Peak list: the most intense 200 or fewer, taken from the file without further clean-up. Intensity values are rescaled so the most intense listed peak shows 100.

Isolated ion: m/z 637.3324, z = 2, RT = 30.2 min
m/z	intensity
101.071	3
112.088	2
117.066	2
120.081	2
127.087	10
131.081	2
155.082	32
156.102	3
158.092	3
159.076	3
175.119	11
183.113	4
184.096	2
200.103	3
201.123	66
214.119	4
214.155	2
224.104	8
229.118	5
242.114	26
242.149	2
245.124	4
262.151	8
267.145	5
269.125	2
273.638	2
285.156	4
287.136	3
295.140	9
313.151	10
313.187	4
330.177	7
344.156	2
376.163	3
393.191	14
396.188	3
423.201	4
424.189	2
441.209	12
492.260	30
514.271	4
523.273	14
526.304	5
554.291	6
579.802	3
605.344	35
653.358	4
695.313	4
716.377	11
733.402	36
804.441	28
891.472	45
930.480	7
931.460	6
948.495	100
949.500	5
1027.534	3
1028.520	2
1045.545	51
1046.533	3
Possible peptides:
* DLPGSAQIVMSR, 0.99
Molecular formula: C53H92N16O18S | Monoisotopic mass: 1272.6496 Da | Mass error: +0.5 ppm | Share of listed intensity explained: 89% | Cleavages seen: 10 of 11 | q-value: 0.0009 | Taxon: Haloferax volcanii | Measured neutral mass: 1272.650 Da | Specificity: one end was not made by the enzyme | Stretches of unproven order: D1-L2
Annotation: 101.071 = immonium Q | 112.088 = immonium R-17 | 127.087 = internal-PG-28 | 131.081 = internal-SA-28 | 155.082 = internal-PG | 158.092 = y1-17 | 159.076 = internal-SA | 175.119 = y1 | 200.103 = internal-AQ | 201.123 = a2 | 214.155 = internal-QI-28 | 224.104 = internal-PGS-18 | 229.118 = b2 | 242.114 = internal-PGS | 242.149 = internal-QI | 245.124 = y2-17 | 262.151 = y2 | 269.125 = internal-SAQ-18 | 287.136 = internal-SAQ | 313.151 = internal-PGSA | 313.187 = internal-AQI | 344.156 = internal-GSAQ | 376.163 = y3-17 | 393.191 = y3 | 441.209 = internal-PGSAQ | 492.260 = y4 | 514.271 = y10-18^2+ | 523.273 = y10^2+ | 554.291 = internal-PGSAQI | 605.344 = y5 | 716.377 = y6-17 | 733.402 = y6 | 804.441 = y7 | 891.472 = y8 | 930.480 = y9-18 | 931.460 = y9-17 | 948.495 = y9 | 949.500 = y9 13C | 1027.534 = y10-18 | 1028.520 = y10-17 | 1045.545 = y10

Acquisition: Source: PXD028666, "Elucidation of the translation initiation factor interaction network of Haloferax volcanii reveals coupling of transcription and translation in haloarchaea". The analysed material came from Haloferax volcanii. Sample details: material: cytoplasmic extract, nickel affinity eluate; extract: His6-tag co-affinity isolation, tryptic digest. Cleavage enzyme: trypsin. The instrument in this experiment was LTQ Orbitrap Velos; ions were fragmented by HCD.